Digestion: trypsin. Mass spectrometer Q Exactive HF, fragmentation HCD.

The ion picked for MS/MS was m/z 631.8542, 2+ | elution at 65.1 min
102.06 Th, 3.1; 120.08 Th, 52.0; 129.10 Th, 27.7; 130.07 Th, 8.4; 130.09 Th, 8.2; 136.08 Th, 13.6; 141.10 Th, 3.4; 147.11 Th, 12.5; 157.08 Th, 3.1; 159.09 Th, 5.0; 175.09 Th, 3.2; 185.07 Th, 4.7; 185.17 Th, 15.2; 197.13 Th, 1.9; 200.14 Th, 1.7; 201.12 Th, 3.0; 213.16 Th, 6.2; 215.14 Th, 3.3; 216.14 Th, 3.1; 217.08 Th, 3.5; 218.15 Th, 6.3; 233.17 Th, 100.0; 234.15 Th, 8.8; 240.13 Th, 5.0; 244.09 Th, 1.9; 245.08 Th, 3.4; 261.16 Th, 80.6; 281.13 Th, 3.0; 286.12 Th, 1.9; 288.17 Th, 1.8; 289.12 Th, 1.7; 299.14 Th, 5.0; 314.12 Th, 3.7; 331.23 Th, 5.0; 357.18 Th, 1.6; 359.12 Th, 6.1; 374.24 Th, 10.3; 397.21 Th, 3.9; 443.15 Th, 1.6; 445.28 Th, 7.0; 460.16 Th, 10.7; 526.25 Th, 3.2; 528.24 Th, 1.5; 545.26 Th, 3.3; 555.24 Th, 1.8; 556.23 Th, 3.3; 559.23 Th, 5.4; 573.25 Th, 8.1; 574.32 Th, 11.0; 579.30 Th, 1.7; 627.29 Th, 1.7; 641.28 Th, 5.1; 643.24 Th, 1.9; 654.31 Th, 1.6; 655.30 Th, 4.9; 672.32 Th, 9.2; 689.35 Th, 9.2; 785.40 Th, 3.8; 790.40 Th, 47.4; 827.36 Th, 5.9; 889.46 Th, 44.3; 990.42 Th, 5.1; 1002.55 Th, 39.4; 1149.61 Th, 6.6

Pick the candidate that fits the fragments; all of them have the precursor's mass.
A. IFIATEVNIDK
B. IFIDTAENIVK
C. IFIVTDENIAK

Option C, IFIVTDENIAK.

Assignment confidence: 99%
Fragment ions:
102.06	Imm-E
120.08	Imm-F
129.10	y1-18
130.09	y1-17
147.11	y1
185.17	internal IV-28
200.14	y2-18
201.12	y2-17
213.16	internal IV
217.08	internal TD
218.15	y2
233.17	a2
244.09	internal EN
245.08	internal DE
261.16	b2
331.23	y3
357.18	internal ENI
359.12	internal DEN
374.24	b3
445.28	y4
460.16	internal TDEN
574.32	y5
672.32	y6-17
689.35	y6
790.40	y7
889.46	y8
1002.55	y9
1149.61	y10